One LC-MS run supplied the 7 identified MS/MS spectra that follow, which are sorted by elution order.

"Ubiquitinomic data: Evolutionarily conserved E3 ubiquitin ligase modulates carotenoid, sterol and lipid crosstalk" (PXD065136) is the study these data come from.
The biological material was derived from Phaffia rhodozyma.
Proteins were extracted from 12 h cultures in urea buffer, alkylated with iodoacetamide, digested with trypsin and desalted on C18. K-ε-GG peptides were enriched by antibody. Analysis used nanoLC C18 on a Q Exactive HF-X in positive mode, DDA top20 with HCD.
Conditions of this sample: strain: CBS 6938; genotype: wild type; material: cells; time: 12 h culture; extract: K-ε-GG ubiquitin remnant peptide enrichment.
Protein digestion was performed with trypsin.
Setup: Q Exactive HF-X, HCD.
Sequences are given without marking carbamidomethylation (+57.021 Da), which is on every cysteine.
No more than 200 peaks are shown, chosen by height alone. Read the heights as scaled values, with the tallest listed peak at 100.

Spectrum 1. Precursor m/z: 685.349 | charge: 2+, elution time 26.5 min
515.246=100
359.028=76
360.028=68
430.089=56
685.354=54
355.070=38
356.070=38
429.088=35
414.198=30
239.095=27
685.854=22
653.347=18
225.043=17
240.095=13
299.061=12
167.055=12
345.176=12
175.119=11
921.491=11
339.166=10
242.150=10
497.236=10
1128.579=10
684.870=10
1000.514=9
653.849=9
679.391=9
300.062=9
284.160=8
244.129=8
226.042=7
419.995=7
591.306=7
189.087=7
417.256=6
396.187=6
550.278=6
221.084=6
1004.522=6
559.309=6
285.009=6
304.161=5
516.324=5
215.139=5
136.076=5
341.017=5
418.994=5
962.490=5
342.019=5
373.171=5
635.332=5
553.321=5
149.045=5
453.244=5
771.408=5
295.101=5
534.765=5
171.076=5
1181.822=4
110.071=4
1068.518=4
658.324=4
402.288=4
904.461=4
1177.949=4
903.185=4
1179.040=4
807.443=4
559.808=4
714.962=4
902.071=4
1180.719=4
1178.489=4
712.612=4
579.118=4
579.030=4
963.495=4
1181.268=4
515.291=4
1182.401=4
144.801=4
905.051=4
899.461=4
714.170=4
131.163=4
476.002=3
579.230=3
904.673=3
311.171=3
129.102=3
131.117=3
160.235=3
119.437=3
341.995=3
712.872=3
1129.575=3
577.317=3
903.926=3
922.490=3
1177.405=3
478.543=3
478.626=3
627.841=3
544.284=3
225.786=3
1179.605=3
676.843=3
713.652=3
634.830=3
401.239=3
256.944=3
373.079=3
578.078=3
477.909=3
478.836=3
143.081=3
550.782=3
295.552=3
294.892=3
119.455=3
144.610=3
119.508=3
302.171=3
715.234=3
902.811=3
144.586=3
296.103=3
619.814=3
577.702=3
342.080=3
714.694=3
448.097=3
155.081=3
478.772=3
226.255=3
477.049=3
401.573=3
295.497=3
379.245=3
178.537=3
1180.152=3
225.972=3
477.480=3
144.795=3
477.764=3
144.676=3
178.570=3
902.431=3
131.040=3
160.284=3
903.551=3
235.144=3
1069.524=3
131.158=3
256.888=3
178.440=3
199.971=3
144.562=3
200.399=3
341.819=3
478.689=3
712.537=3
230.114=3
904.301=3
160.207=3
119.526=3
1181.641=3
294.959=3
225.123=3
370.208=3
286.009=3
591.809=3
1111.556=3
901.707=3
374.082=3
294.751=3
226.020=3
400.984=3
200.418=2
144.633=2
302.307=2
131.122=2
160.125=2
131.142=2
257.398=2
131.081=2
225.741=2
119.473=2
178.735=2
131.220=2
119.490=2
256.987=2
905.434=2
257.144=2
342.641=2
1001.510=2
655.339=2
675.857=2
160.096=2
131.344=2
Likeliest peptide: TSLM(ox)NQYVNKR
Match probability: 90%
Matched intensity: 11%; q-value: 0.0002; Protein: Rab small monomeric gtpase (A0A0F7SMU8)
Assigned peaks: 175.119 = y1, 417.256 = y3, 516.324 = y4, 679.391 = y5, 807.443 = y6, 921.491 = y7, 1068.518 = y8, 534.765 = y8^2, 591.306 = y9^2, 189.087 = b2, 302.171 = b3, 904.461 = y7-17, 1004.522 = y8-64, 559.309 = y9-64^2, 171.076 = b2-18, 284.160 = b3-18, 653.347 = precursor-64^2, 136.076 = Imm-Y, 559.808 = y9-64^2 M+1, 591.809 = y9^2 M+1, 653.849 = precursor-64^2 M+1, 922.490 = y7 M+1, 1069.524 = y8 M+1

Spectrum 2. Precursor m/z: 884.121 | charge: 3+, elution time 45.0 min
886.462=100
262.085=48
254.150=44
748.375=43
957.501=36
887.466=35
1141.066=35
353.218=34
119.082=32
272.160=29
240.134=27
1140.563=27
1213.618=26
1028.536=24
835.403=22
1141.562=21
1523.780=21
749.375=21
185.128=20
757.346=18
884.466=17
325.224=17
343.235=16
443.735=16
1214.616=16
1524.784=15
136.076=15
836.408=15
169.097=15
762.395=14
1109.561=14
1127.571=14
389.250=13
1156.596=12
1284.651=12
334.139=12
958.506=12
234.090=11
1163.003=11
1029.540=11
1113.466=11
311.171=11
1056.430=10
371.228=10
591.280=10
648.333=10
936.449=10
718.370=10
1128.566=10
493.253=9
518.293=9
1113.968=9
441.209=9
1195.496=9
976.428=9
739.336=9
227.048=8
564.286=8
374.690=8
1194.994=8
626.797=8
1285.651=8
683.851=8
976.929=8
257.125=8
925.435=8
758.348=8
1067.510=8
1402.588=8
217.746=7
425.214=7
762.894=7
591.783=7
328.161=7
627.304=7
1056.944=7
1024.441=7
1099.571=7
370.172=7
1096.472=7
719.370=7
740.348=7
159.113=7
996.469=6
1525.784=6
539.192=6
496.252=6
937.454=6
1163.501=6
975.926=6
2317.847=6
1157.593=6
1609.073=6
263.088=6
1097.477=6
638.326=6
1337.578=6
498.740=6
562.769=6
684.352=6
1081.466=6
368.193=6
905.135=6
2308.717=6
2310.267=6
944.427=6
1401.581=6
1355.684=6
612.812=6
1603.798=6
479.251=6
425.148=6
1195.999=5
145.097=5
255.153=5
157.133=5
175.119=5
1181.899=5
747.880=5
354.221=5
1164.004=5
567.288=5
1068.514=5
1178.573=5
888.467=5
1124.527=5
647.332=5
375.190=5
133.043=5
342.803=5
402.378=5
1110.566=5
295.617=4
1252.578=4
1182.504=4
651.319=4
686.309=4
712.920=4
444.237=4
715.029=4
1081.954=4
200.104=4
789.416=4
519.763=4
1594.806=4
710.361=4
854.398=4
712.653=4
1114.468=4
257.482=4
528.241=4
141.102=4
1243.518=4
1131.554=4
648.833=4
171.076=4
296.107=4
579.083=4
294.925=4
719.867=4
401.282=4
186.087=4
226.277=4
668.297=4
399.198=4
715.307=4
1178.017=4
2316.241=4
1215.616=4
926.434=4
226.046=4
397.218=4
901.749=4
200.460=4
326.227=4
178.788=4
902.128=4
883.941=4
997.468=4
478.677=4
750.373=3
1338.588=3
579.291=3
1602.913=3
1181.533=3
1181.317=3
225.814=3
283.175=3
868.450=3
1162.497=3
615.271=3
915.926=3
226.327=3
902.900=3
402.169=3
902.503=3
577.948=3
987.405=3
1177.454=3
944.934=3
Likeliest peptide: LASVPSGGAASSAAPAAAGGAAAPAAEEK(gg)K
Match probability: 95%
Matched intensity: 47%; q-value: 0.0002; Protein: 60s acidic ribosomal protein p2 (A0A0F7SIB2)
Assigned peaks: 389.250 = y2, 518.293 = y3, 647.332 = y4, 718.370 = y5, 789.416 = y6, 886.462 = y7, 443.735 = y7^2, 957.501 = y8, 479.251 = y8^2, 1028.536 = y9, 1099.571 = y10, 1156.596 = y11, 1213.618 = y12, 1284.651 = y13, 1355.684 = y14, 1523.780 = y16, 762.395 = y16^2, 1594.806 = y17, 1140.563 = y26^2, 185.128 = b2, 272.160 = b3, 371.228 = b4, 1127.571 = b14, 868.450 = y7-18, 1131.554 = y26-18^2, 254.150 = b3-18, 353.218 = b4-18, 1109.561 = b14-18, 157.133 = a2, 343.235 = a4, 141.102 = int(AP-28), 169.097 = int(AP), 186.087 = int(GGA), 200.104 = int(GAA), 240.134 = int(AAP), 257.125 = int(GGAA), 311.171 = int(AAPA), 368.193 = int(PAAAG), 370.172 = int(PSGGA), 425.214 = int(PAAAGG), 441.209 = int(PSGGAA), 255.153 = b3-18 M+1, 354.221 = b4-18 M+1, 444.237 = y7^2 M+1, 719.370 = y5 M+1, 762.894 = y16^2 M+1, 887.466 = y7 M+1, 888.467 = y7 M+2, 958.506 = y8 M+1, 1029.540 = y9 M+1, 1110.566 = b14-18 M+1, 1128.566 = b14 M+1, 1141.066 = y26^2 M+1, 1141.562 = y26^2 M+2, 1157.593 = y11 M+1, 1214.616 = y12 M+1, 1215.616 = y12 M+2, 1285.651 = y13 M+1, 1524.784 = y16 M+1, 1525.784 = y16 M+2
Probable second peptide in the scan: TCYNCGGQGHISAM(ox)CTSPSAGGGFR (3+, m/z 883.70): 175.119 = y1, 262.085 = b2, 425.148 = b3, 493.253 = y5, 539.192 = b4, 564.286 = y6, 651.319 = y7, 748.375 = y8, 835.403 = y9, 936.449 = y10, 1243.518 = y12, 1401.581 = y14

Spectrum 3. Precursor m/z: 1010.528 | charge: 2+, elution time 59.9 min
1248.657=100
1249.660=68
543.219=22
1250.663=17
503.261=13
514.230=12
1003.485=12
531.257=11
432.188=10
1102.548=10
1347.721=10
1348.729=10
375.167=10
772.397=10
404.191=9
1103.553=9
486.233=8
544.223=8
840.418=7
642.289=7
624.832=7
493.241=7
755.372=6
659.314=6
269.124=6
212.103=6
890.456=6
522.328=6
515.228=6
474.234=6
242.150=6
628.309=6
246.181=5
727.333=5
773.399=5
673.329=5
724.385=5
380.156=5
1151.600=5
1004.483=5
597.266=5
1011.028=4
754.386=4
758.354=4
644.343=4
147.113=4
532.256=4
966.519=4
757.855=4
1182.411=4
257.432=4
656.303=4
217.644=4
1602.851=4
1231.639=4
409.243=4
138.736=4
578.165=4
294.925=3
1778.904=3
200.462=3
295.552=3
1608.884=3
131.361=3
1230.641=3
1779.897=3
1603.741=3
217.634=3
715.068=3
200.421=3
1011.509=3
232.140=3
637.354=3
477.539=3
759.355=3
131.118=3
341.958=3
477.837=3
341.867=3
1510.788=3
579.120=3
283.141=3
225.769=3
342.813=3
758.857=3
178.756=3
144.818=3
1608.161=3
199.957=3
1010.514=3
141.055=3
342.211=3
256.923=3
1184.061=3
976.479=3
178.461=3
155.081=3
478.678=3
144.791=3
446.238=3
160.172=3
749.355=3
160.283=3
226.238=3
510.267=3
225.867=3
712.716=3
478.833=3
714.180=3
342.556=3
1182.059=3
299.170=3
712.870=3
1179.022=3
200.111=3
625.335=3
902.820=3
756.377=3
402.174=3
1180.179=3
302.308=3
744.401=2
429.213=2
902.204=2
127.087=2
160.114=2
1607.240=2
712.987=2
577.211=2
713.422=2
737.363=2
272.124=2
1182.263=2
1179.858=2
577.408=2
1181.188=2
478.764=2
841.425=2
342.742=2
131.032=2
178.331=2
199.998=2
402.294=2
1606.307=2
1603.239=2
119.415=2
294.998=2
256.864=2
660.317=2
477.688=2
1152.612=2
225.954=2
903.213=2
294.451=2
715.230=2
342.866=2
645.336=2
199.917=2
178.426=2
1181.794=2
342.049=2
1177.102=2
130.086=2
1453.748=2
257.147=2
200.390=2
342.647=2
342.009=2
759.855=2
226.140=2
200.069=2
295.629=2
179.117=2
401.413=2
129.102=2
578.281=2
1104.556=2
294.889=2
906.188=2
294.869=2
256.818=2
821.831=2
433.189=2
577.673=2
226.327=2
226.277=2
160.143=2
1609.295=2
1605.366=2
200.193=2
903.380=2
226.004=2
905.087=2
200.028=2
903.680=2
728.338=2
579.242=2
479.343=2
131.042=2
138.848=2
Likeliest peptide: IQGPNYVPGQK(gg)SDLYVK
Match probability: 99%
Matched intensity: 42%; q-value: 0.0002; Protein: Elongation factor 2 (A0A0F7SHF5)
Assigned peaks: 147.113 = y1, 246.181 = y2, 409.243 = y3, 522.328 = y4, 637.354 = y5, 724.385 = y6, 966.519 = y7, 1151.600 = y9, 1248.657 = y10, 624.832 = y10^2, 1347.721 = y11, 1510.788 = y12, 1778.904 = y15, 242.150 = b2, 299.170 = b3, 510.267 = b5, 673.329 = b6, 772.397 = b7, 129.102 = y1-18, 130.086 = y1-17, 1230.641 = y10-18, 1231.639 = y10-17, 493.241 = b5-17, 656.303 = b6-17, 754.386 = b7-18, 755.372 = b7-17, 645.336 = a6, 744.401 = a7, 269.124 = int(GPN), 283.141 = int(QGP), 375.167 = int(PNY), 432.188 = int(GPNY), 474.234 = int(PNYV), 628.309 = int(PNYVPG), 727.333 = int(PGQK(gg)SD), 433.189 = int(GPNY) M+1, 625.335 = y10^2 M+1, 728.338 = int(PGQK(gg)SD) M+1, 756.377 = b7-17 M+1, 773.399 = b7 M+1, 1152.612 = y9 M+1, 1249.660 = y10 M+1, 1250.663 = y10 M+2, 1348.729 = y11 M+1, 1779.897 = y15 M+1

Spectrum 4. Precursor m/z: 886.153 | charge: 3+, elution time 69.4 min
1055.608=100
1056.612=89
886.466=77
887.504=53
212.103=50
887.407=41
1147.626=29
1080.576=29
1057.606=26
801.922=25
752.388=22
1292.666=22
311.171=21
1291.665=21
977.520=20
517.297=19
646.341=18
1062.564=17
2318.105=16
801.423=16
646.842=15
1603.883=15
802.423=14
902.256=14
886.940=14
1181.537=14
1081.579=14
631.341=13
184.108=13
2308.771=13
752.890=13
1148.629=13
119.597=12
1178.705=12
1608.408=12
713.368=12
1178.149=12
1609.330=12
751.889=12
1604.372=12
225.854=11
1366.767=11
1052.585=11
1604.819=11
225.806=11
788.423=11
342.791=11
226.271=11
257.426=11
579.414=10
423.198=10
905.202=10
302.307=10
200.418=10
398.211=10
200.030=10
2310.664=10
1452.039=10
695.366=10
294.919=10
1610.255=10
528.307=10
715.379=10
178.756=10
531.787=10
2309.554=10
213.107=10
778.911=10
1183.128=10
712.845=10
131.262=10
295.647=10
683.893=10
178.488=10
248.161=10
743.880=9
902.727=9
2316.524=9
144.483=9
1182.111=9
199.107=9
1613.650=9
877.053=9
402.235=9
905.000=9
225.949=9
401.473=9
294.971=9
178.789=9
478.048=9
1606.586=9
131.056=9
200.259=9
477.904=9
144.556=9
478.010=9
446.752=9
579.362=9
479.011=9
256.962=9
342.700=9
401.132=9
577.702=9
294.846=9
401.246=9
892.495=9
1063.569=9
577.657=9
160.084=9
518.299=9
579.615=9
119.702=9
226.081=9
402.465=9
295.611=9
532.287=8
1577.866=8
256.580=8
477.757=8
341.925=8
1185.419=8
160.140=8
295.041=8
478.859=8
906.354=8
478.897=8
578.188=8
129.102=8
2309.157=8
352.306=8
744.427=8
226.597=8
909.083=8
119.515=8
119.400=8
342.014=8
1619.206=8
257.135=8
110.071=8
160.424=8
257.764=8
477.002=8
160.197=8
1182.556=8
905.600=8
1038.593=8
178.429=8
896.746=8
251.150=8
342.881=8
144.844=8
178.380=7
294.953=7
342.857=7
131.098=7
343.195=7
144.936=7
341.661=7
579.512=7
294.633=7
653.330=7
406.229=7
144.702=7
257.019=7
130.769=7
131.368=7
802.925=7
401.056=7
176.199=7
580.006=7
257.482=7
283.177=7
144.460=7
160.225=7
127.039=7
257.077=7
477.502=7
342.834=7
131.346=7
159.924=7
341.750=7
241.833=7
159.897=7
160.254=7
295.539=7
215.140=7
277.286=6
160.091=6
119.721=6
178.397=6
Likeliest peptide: HIRPSSTLSTPNPNVPTILNPATTK
Match probability: 90%
Matched intensity: 27%; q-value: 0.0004; Protein: Chromatin modification-related protein (A0A0F7SHH3)
Assigned peaks: 248.161 = y2, 517.297 = y5, 631.341 = y6, 744.427 = y7, 1055.608 = y10, 528.307 = y10^2, 251.150 = b2, 892.495 = b8, 446.752 = b8^2, 1080.576 = b10, 1291.665 = b12, 646.341 = b12^2, 751.889 = b14^2, 801.423 = b15^2, 129.102 = y1-18, 402.235 = y4-18, 1062.564 = b10-18, 531.787 = b10-18^2, 1052.585 = a10, 311.171 = int(PNV), 423.198 = int(PNPN), 110.071 = Imm-H, 518.299 = y5 M+1, 532.287 = b10-18^2 M+1, 646.842 = b12^2 M+1, 801.922 = b15^2 M+1, 802.423 = b15^2 M+2, 802.925 = b15^2 M+3, 1056.612 = y10 M+1, 1057.606 = y10 M+2, 1063.569 = b10-18 M+1, 1081.579 = b10 M+1, 1292.666 = b12 M+1

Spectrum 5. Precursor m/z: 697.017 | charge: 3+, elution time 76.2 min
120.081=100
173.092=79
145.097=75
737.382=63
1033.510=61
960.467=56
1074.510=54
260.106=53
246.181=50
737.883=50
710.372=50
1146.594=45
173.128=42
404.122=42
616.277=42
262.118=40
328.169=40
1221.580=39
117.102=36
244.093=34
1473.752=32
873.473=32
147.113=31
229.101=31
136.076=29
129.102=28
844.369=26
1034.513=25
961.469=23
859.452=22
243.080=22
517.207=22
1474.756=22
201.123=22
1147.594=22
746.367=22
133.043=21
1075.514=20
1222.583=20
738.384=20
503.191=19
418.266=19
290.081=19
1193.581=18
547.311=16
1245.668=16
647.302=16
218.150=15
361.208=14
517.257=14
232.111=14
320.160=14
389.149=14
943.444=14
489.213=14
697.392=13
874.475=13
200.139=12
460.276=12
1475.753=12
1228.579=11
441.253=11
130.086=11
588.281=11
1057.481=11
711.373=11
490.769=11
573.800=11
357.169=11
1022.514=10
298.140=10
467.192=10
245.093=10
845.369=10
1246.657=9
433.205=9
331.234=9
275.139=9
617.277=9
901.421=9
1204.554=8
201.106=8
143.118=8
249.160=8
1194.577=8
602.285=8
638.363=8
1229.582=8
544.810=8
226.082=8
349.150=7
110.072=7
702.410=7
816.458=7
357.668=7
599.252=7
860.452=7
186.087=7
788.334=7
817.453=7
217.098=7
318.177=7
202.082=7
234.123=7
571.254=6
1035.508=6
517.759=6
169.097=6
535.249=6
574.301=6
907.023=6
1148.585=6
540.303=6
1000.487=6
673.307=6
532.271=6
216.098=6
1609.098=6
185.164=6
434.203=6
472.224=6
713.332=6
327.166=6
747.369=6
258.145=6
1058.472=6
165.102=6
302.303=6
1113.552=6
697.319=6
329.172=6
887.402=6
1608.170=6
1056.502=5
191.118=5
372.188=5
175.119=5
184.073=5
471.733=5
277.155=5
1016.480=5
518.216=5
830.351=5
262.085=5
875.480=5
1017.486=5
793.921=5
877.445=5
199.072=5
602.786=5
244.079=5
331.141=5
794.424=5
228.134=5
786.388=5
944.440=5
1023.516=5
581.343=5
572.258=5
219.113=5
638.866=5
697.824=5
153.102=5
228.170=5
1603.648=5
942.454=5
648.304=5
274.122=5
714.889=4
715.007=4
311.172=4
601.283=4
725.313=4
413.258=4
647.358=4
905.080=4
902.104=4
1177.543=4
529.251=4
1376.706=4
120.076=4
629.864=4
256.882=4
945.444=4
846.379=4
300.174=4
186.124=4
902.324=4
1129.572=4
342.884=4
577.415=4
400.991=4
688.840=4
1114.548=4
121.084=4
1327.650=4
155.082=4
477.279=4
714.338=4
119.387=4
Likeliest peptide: VCENIPMVLCGNK(gg)VDVK
Match probability: 90%
Matched intensity: 39%; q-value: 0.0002; Protein: GTP-binding nuclear protein (A0A0F7SF27)
Assigned peaks: 147.113 = y1, 246.181 = y2, 361.208 = y3, 460.276 = y4, 702.410 = y5, 816.458 = y6, 873.473 = y7, 1033.510 = y8, 517.257 = y8^2, 1146.594 = y9, 573.800 = y9^2, 1245.668 = y10, 1376.706 = y11, 1473.752 = y12, 737.382 = y12^2, 793.921 = y13^2, 260.106 = b2, 389.149 = b3, 503.191 = b4, 616.277 = b5, 713.332 = b6, 844.369 = b7, 943.444 = b8, 129.102 = y1-18, 130.086 = y1-17, 228.170 = y2-18, 1016.480 = y8-17, 1129.572 = y9-17, 599.252 = b5-17, 232.111 = a2, 588.281 = a5, 328.169 = int(PMV), 331.141 = int(LCG), 404.122 = int(CEN), 441.253 = int(IPMV), 517.207 = int(CENI), 601.283 = int(PMVLC), 133.043 = Imm-C(cam), 329.172 = int(PMV) M+1, 517.759 = y8^2 M+1, 574.301 = y9^2 M+1, 617.277 = b5 M+1, 714.338 = b6 M+1, 737.883 = y12^2 M+1, 738.384 = y12^2 M+2, 794.424 = y13^2 M+1, 845.369 = b7 M+1, 846.379 = b7 M+2, 874.475 = y7 M+1, 875.480 = y7 M+2, 944.440 = b8 M+1, 945.444 = b8 M+2, 1017.486 = y8-17 M+1, 1034.513 = y8 M+1, 1035.508 = y8 M+2, 1147.594 = y9 M+1, 1474.756 = y12 M+1, 1475.753 = y12 M+2
Probable second peptide in the scan: TAFNSYYESLAK (2+, m/z 697.33): 173.092 = b2, 218.150 = y2, 320.160 = b3, 331.234 = y3, 418.266 = y4, 434.203 = b4, 547.311 = y5, 710.372 = y6, 960.467 = y8, 1074.510 = y9, 1221.580 = y10

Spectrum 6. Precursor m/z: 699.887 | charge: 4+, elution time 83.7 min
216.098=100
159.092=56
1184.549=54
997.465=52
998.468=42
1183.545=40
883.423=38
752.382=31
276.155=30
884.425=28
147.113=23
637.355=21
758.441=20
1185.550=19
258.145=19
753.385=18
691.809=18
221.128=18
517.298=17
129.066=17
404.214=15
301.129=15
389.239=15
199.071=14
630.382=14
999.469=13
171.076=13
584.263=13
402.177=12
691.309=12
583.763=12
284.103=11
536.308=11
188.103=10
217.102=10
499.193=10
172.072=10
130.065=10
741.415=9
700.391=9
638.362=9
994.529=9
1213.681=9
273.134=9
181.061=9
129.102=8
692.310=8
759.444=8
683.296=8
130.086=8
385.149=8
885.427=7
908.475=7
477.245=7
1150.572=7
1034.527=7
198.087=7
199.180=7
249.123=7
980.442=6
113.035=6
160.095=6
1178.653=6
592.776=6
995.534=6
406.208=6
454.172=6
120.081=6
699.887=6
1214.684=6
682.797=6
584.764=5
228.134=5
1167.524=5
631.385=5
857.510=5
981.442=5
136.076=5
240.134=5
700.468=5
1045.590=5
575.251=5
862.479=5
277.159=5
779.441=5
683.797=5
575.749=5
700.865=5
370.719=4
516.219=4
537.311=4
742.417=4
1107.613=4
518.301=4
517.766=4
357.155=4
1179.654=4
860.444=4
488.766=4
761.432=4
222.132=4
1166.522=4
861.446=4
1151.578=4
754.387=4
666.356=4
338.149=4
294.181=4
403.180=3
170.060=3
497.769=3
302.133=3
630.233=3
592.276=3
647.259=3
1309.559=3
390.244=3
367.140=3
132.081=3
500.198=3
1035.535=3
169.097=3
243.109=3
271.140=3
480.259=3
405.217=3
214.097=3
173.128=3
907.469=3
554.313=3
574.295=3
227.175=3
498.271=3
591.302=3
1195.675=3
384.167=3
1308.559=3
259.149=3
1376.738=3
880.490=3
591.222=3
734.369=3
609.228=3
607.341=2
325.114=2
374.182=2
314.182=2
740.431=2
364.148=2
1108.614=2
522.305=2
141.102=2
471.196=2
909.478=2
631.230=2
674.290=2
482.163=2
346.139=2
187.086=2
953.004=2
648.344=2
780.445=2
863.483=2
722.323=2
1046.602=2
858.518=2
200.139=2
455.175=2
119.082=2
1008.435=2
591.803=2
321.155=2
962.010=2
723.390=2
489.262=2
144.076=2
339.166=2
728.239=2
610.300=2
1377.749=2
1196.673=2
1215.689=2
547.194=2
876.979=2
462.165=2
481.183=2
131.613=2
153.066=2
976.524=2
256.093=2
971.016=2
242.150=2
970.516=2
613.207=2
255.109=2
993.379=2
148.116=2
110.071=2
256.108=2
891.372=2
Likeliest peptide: LISHAGSLTNLAK(gg)YPASTVQILGAEK
Match probability: 99%
Matched intensity: 25%; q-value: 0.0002; Protein: Nucleolar protein 56 (A0A0F7SEX7)
Assigned peaks: 147.113 = y1, 276.155 = y2, 404.214 = y4, 517.298 = y5, 630.382 = y6, 758.441 = y7, 857.510 = y8, 1045.590 = y10, 1213.681 = y12, 607.341 = y12^2, 1376.738 = y13, 227.175 = b2, 522.305 = b5, 666.356 = b7, 779.441 = b8, 880.490 = b9, 994.529 = b10, 497.769 = b10^2, 1107.613 = b11, 554.313 = b11^2, 1178.653 = b12, 970.516 = b18^2, 129.102 = y1-18, 130.086 = y1-17, 258.145 = y2-18, 740.431 = y7-18, 741.415 = y7-17, 370.719 = y7-18^2, 1195.675 = y12-18, 648.344 = b7-18, 761.432 = b8-18, 862.479 = b9-18, 976.524 = b10-18, 488.766 = b10-18^2, 962.010 = b18-17^2, 199.180 = a2, 638.362 = a7, 699.887 = precursor^4, 242.150 = int(LGA), 477.245 = int(AK(gg)Y), 574.295 = int(AK(gg)YP), 110.071 = Imm-H, 136.076 = Imm-Y, 148.116 = y1 M+1, 259.149 = y2-18 M+1, 277.159 = y2 M+1, 405.217 = y4 M+1, 498.271 = b10^2 M+1, 518.301 = y5 M+1, 631.385 = y6 M+1, 742.417 = y7-17 M+1, 759.444 = y7 M+1, 780.445 = b8 M+1, 858.518 = y8 M+1, 863.483 = b9-18 M+1, 971.016 = b18^2 M+1, 995.534 = b10 M+1, 1046.602 = y10 M+1, 1108.614 = b11 M+1, 1179.654 = b12 M+1, 1196.673 = y12-18 M+1, 1214.684 = y12 M+1, 1215.689 = y12 M+2, 1377.749 = y13 M+1
Probable second peptide in the scan: TNWNMDTFIEK (2+, m/z 699.82): 216.098 = b2, 389.239 = y3, 402.177 = b3, 516.219 = b4, 536.308 = y4, 637.355 = y5, 647.259 = b5, 752.382 = y6, 883.423 = y7, 997.465 = y8, 1183.545 = y9

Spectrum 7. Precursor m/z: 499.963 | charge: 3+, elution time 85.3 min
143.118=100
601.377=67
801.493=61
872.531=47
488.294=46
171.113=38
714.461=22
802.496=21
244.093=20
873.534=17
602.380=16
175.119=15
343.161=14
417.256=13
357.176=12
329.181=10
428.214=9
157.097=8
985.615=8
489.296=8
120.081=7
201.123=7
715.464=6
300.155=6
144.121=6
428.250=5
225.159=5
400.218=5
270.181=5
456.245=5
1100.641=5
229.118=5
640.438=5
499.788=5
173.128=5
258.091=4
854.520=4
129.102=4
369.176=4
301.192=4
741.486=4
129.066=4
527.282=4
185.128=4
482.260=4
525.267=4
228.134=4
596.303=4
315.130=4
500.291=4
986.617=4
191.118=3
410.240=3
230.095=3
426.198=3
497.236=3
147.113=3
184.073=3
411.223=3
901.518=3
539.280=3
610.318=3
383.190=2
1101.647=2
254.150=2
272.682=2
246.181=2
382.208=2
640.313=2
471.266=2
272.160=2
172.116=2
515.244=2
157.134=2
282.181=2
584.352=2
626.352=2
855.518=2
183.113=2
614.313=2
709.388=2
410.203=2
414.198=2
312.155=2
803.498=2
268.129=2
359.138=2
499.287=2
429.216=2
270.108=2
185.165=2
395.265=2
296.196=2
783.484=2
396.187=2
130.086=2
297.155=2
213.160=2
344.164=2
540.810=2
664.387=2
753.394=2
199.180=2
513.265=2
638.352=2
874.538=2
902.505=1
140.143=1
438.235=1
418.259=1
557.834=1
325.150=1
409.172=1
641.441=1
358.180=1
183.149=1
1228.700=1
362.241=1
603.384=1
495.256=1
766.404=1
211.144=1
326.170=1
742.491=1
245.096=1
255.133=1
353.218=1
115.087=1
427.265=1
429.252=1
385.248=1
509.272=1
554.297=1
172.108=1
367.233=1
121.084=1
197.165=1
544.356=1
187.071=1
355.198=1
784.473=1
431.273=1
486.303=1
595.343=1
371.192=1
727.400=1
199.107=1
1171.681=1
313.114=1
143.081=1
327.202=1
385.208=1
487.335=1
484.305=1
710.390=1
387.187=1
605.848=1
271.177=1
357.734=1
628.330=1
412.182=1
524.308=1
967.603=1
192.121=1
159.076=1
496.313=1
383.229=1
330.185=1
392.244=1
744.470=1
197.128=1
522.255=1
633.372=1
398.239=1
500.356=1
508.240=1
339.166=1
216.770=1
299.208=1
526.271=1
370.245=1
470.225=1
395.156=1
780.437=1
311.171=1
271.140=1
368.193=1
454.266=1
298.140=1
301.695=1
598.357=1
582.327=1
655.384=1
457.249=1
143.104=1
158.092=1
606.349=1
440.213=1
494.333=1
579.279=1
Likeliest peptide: GIVGADLASILAK(gg)R
Match probability: 99%
Matched intensity: 74%; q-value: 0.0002; Protein: Ribosome biogenesis protein RLP24 (A0A0F7SGX5)
Assigned peaks: 175.119 = y1, 417.256 = y2, 488.294 = y3, 601.377 = y4, 301.192 = y4^2, 714.461 = y5, 357.734 = y5^2, 801.493 = y6, 872.531 = y7, 985.615 = y8, 1100.641 = y9, 1171.681 = y10, 1228.700 = y11, 410.240 = y11^3, 664.387 = y12^2, 171.113 = b2, 270.181 = b3, 327.202 = b4, 398.239 = b5, 513.265 = b6, 626.352 = b7, 158.092 = y1-17, 471.266 = y3-17, 584.352 = y4-17, 783.484 = y6-18, 784.473 = y6-17, 392.244 = y6-18^2, 854.520 = y7-18, 967.603 = y8-18, 484.305 = y8-18^2, 605.848 = y11-18^2, 655.384 = y12-18^2, 495.256 = b6-18, 766.404 = b9-18, 143.118 = a2, 299.208 = a4, 370.245 = a5, 598.357 = a7, 129.066 = int(GA), 129.102 = int(VG-28), 157.097 = int(VG), 157.134 = int(LA-28), 159.076 = int(AS), 173.128 = int(SI-28), 183.113 = int(SI-18), 185.128 = int(LA), 185.165 = int(IV-28), 187.071 = int(AD), 201.123 = int(SI), 213.160 = int(IV), 228.134 = int(VGA), 229.118 = int(DL), 244.093 = int(GAD), 254.150 = int(LAS-18), 272.160 = int(LAS), 300.155 = int(ADL), 343.161 = int(VGAD), 357.176 = int(GADL), 371.192 = int(ADLA), 387.187 = int(DLAS), 427.265 = int(LAK(gg)), 144.121 = a2 M+1, 172.116 = b2 M+1, 245.096 = int(GAD) M+1, 301.695 = y4^2 M+1, 344.164 = int(VGAD) M+1, 358.180 = int(GADL) M+1, 418.259 = y2 M+1, 489.296 = y3 M+1, 602.380 = y4 M+1, 603.384 = y4 M+2, 606.349 = y11-18^2 M+1, 715.464 = y5 M+1, 802.496 = y6 M+1, 803.498 = y6 M+2, 855.518 = y7-18 M+1, 873.534 = y7 M+1, 874.538 = y7 M+2, 986.617 = y8 M+1, 1101.647 = y9 M+1